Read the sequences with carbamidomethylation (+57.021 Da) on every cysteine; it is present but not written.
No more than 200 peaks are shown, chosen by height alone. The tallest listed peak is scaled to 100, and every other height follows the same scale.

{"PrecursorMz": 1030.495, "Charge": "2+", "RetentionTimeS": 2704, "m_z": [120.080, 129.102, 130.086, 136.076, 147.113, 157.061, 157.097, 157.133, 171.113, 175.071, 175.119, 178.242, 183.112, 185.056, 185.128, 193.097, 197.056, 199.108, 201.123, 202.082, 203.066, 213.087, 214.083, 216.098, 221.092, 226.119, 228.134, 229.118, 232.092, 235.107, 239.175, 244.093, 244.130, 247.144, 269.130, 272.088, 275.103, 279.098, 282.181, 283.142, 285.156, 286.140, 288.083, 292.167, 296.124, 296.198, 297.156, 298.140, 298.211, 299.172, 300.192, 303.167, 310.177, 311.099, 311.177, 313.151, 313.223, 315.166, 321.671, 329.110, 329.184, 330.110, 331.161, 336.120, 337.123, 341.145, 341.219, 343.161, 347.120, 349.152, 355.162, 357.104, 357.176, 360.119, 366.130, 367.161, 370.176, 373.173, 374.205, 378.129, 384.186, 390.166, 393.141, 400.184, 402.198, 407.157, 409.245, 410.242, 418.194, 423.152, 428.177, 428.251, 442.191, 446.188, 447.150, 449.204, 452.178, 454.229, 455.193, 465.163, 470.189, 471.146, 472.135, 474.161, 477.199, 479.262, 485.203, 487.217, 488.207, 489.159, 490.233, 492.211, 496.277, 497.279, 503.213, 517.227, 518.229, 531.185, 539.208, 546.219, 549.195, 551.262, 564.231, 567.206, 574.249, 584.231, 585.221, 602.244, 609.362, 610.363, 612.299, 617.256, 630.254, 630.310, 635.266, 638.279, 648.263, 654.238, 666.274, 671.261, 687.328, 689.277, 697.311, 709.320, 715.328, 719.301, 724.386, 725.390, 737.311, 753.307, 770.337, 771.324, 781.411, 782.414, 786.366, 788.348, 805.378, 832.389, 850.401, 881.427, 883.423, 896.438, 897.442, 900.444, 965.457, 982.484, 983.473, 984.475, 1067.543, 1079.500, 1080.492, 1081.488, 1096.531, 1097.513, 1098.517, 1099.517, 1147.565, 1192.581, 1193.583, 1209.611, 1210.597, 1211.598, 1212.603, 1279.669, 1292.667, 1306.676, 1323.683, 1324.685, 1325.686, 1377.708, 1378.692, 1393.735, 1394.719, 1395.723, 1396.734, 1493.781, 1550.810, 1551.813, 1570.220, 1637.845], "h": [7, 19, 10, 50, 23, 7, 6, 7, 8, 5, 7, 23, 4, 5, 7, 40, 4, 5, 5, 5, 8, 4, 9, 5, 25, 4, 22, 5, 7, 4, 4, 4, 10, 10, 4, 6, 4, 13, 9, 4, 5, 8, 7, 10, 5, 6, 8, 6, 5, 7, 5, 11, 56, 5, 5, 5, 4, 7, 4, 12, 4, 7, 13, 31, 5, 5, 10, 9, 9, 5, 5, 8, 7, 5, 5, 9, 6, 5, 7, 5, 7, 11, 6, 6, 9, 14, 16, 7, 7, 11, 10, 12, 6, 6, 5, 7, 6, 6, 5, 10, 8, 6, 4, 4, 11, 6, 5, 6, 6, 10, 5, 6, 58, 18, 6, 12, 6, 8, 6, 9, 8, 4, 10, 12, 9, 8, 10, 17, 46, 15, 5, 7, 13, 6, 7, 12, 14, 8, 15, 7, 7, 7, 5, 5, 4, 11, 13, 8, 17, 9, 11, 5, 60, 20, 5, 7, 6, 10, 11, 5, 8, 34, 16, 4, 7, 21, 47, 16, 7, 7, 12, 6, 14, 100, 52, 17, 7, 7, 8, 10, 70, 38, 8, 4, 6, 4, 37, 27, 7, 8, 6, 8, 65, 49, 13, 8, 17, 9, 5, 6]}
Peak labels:
| m/z | ion |
|---|---|
| 147.11 | y1 |
| 310.18 | y2 |
| 409.25 | y3 |
| 496.28 | y4 |
| 609.36 | y5 |
| 724.39 | y6 |
| 781.41 | y7 |
| 896.44 | y8 |
| 983.47 | y9 |
| 1097.51 | y10 |
| 1210.60 | y11 |
| 1323.68 | y12 |
| 1394.72 | y13 |
| 1493.78 | y14 |
| 1550.81 | y15 |
| 1637.85 | y16 |
| 221.09 | b2 |
| 336.12 | b3 |
| 423.15 | b4 |
| 567.21 | b6 |
| 666.27 | b7 |
| 737.31 | b8 |
| 850.40 | b9 |
| 129.10 | y1-H2O |
| 130.09 | y1-NH3 |
| 292.17 | y2-H2O |
| 965.46 | y9-H2O |
| 1079.50 | y10-H2O |
| 1080.49 | y10-NH3 |
| 1192.58 | y11-H2O |
| 549.20 | b6-H2O |
| 648.26 | b7-H2O |
| 719.30 | b8-H2O |
| 832.39 | b9-H2O |
| 193.10 | a2 |
| 539.21 | a6 |
| 638.28 | a7 |
| 709.32 | a8 |
| 157.06 | int. SS-H2O |
| 157.10 | int. GV |
| 157.13 | int. AL-CO |
| 171.11 | int. VA |
| 175.07 | int. SS |
| 183.11 | int. LS-H2O |
| 185.06 | int. DS-H2O |
| 185.13 | int. AL |
| 201.12 | int. LS |
| 202.08 | int. NS |
| 203.07 | int. DS |
| 214.08 | int. SSG-H2O |
| 226.12 | int. SGV-H2O |
| 228.13 | int. IN |
| 229.12 | int. DL |
| 232.09 | int. SSG |
| 244.13 | int. SGV |
| 279.10 | int. YD |
| 282.18 | int. LSV-H2O |
| 286.14 | int. GDL |
| 288.08 | int. N[+0.9840]GD |
| 297.16 | int. INS-H2O |
| 298.21 | int. ALI |
| 300.19 | int. LSV |
| 315.17 | int. INS |
| 331.16 | int. SSGV |
| 341.22 | int. LIN |
| 347.12 | int. DSSG |
| 366.13 | int. YDS |
| 373.17 | int. GDLS |
| 428.25 | int. LINS |
| 136.08 | imm Y |
| 311.18 | y2 isotope |
| 337.12 | b3 isotope |
| 497.28 | y4 isotope |
| 610.36 | y5 isotope |
| 725.39 | y6 isotope |
| 782.41 | y7 isotope |
| 897.44 | y8 isotope |
| 984.48 | y9 isotope |
| 1081.49 | y10-NH3 isotope |
| 1098.52 | y10 isotope |
| 1099.52 | y10 2nd isotope |
| 1193.58 | y11-H2O isotope |
| 1211.60 | y11 isotope |
| 1212.60 | y11 2nd isotope |
| 1324.69 | y12 isotope |
| 1325.69 | y12 2nd isotope |
| 1395.72 | y13 isotope |
| 1396.73 | y13 2nd isotope |
| 1551.81 | y15 isotope |
Suggested sequence: GYDSSGVALINSN[+0.9840]GDLSVYK
Estimated probability: 0.99
PTMs: deamidation on N13
Theoretical neutral mass: 2058.9746 Da
Matched intensity: 67%
Taxon: Prevotella intermedia
Stretches of unproven order: G1-Y2

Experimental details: Derived from Prevotella intermedia ATCC 25611 = DSM 20706. Sample conditions: strain: ATCC 25611; medium: brain-heart infusion and tryptic soy broth with hemin, vitamin K and cysteine; time: 24 h growth. Protease: trypsin. Acquisition was done on Orbitrap Fusion Lumos.